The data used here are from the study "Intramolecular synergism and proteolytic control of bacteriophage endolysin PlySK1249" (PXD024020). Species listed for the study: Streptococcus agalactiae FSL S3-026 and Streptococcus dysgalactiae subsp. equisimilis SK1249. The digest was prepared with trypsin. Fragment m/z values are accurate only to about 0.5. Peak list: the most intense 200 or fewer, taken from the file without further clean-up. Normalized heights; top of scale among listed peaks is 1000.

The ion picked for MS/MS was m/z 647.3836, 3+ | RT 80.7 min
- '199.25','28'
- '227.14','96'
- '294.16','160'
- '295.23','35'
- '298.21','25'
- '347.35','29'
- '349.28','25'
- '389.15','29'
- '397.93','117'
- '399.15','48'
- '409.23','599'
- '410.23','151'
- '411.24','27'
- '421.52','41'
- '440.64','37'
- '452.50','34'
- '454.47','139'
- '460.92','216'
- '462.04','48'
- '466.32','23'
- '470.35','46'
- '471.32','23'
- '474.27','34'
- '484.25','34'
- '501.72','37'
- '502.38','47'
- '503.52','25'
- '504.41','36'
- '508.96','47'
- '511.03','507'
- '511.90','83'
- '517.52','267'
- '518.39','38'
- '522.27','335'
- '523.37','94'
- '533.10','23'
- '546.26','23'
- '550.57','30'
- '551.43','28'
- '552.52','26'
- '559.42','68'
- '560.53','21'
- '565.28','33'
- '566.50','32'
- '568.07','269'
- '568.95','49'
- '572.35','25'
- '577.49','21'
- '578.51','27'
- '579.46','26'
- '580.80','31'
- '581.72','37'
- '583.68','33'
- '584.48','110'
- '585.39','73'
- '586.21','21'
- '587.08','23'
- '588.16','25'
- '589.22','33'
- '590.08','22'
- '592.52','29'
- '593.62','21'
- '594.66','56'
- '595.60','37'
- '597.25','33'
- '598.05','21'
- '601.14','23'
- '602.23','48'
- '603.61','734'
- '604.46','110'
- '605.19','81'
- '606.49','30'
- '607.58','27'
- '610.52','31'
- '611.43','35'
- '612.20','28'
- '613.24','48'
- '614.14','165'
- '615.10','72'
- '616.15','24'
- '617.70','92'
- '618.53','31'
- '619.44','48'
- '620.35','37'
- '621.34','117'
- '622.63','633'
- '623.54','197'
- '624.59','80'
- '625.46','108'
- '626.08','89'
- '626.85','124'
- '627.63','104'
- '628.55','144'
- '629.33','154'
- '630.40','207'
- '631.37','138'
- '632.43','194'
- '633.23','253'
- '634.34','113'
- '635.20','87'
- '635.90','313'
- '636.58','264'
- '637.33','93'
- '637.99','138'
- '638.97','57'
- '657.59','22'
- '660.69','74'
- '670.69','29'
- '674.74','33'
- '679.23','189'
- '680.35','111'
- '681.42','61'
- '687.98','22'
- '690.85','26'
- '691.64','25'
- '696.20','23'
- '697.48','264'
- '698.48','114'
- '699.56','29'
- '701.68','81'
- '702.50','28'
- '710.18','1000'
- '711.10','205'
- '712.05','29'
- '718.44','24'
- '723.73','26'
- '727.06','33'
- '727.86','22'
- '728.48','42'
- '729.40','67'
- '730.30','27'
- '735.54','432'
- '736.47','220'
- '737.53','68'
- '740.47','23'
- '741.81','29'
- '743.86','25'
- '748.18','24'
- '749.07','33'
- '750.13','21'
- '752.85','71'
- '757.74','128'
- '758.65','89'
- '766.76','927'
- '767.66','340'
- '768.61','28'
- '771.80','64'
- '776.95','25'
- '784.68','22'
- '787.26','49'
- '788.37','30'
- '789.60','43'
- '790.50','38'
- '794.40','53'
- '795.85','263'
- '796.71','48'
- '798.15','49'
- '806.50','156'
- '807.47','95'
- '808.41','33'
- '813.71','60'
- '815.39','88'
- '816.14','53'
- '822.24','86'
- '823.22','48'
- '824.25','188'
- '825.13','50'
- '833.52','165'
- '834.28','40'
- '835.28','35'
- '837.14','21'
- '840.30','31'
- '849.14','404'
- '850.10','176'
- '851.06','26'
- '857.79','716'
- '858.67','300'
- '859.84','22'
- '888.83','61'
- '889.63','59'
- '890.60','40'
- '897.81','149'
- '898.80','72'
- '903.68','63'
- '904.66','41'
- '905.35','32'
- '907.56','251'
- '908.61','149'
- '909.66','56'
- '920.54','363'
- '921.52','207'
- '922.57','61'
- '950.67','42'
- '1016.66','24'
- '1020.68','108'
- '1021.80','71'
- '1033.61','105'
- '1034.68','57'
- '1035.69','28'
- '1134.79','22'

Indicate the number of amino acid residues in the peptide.
The peptide is 18 residues long.

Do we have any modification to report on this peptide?
The answer is no.

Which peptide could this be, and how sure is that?
1) IIATANLPILNANVLDFK - very strong, 99%

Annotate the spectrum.
a2+	199.25
b2+	227.14
y2+	294.16
b3+	298.21
y3+	409.23
y3+ isotope	410.23
b9++	454.47
y8++	460.92
b5+	470.35
b10++	511.03
y9++	517.52
y4+	522.27
y4+ isotope	523.37
b11++	568.07
b6+	584.48
b12++	603.61
y5+	621.34
y11++	622.63
y12++	679.23
b7+	697.48
b7+ isotope	698.48
b14++	710.18
y6+	735.54
y6+ isotope	736.47
b15++	766.76
y7+	806.50
y7+ isotope	807.47
y15++	822.24
b16++	824.25
y16++	857.79
b17++	897.81
b9+	907.56
b9+ isotope	908.61
y8+	920.54
y8+ isotope	921.52
b10+	1020.68
b10+ isotope	1021.80
y9+	1033.61
y9+ isotope	1034.68
b11+	1134.79

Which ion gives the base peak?
The peak at m/z 710.18 is b14++: the first 14 residues (IIATANLPILNANV), charge 2+.

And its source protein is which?
2',3'-cyclic-nucleotide 2'-phosphodiesterase (yfkN_2, A0A7Z7P3E2, Streptococcus agalactiae), residues 211 to 228; it is shared, with other genes numbering 3.